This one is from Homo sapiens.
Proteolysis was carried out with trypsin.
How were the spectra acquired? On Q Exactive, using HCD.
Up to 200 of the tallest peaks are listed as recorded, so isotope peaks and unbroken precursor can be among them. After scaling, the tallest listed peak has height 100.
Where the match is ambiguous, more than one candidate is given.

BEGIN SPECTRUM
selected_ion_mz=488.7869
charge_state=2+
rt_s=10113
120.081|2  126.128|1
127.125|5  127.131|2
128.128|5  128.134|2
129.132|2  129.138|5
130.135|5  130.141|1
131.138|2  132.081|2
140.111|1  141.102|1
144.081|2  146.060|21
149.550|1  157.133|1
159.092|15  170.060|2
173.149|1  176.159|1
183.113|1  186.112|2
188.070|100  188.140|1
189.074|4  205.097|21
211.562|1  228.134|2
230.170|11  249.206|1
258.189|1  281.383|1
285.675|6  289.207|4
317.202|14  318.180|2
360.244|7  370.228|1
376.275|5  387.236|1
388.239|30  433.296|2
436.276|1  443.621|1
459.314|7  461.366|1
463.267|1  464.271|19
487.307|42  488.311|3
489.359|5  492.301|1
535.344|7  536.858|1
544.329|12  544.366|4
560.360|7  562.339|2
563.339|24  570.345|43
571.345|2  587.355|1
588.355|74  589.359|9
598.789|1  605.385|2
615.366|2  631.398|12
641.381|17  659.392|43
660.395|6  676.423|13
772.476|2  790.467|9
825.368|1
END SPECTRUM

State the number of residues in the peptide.
7 residues.

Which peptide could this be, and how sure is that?
[TMT6plex]-SAVTALW (prob. 95%)

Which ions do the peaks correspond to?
{"205.097": "y1", "318.180": "y2", "317.202": "b1", "388.239": "b2", "588.355": "b4", "659.392": "b5", "772.476": "b6", "370.228": "b2-H2O", "570.345": "b4-H2O", "641.381": "b5-H2O", "289.207": "a1", "360.244": "a2", "459.314": "a3", "560.360": "a4", "631.398": "a5", "159.092": "imm W", "230.170": "cleaved tag", "126.128": "reporter ion", "127.125": "reporter ion", "127.131": "reporter ion", "128.128": "reporter ion", "128.134": "reporter ion", "129.132": "reporter ion", "129.138": "reporter ion", "130.135": "reporter ion", "130.141": "reporter ion", "131.138": "reporter ion", "571.345": "b4-H2O M+1", "589.359": "b4 M+1", "660.395": "b5 M+1"}

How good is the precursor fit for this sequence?
Theory gives m/z 488.7869; the error is then 0.0 ppm.

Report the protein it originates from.
Hemoglobin subunit beta (HBB, P68871), residues 10 to 16.